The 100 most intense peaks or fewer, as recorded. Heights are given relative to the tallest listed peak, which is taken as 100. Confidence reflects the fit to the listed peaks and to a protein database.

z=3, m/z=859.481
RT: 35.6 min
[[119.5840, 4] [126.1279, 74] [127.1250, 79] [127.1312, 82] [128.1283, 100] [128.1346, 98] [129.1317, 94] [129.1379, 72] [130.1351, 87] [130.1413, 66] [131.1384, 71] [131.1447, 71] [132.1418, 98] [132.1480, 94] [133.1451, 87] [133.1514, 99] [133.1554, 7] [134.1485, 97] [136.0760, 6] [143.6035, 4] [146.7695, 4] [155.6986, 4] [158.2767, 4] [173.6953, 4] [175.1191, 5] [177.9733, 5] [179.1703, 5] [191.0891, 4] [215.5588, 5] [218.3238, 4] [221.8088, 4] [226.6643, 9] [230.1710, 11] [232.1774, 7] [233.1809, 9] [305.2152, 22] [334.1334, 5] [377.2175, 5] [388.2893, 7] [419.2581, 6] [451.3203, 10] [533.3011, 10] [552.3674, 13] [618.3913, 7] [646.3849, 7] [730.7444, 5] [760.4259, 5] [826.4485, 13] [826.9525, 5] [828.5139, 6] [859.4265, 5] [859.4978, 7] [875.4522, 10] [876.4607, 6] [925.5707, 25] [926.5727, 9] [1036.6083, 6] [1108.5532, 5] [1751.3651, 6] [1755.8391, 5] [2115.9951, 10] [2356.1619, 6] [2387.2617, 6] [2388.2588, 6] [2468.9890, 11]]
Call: [TMTpro]-NNLNDSEK[TMTpro]QPYITK[TMTpro], probability 99%
Explained intensity: 89% | Backbone bonds with an ion: 9 of 13 | Protein match: High mobility group protein B3 (HMGB3, O15347) | Species: Homo sapiens | Measured neutral mass: 2575.421 Da | Order not shown by the fragments: S6-Q9, Y11-I12
Annotation: y1 = 451.3203, y2 = 552.3674, y4 = 828.5139, y5 = 925.5707, b1 = 419.2581, b2 = 533.3011, b3 = 646.3849, b4 = 760.4259, b5 = 875.4522, b9(2+) = 826.4485, y6-NH3 = 1036.6083, a3 = 618.3913, imm(Y) = 136.0760, whole tag = 305.2152, reporter ion = 126.1279, reporter ion = 127.1250, reporter ion = 127.1312, reporter ion = 128.1283, reporter ion = 128.1346, reporter ion = 129.1317, reporter ion = 129.1379, reporter ion = 130.1351, reporter ion = 130.1413, reporter ion = 131.1384, reporter ion = 131.1447, reporter ion = 132.1418, reporter ion = 132.1480, reporter ion = 133.1451, reporter ion = 133.1514, reporter ion = 133.1554, reporter ion = 134.1485, b9(2+)+i = 826.9525, b5+i = 876.4607, y5+i = 926.5727

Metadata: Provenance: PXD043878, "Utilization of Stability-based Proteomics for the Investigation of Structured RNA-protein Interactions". Source organism: Homo sapiens. Digestion enzyme: trypsin. For these measurements the instrument was Orbitrap Exploris 480 and fragmentation was done by HCD.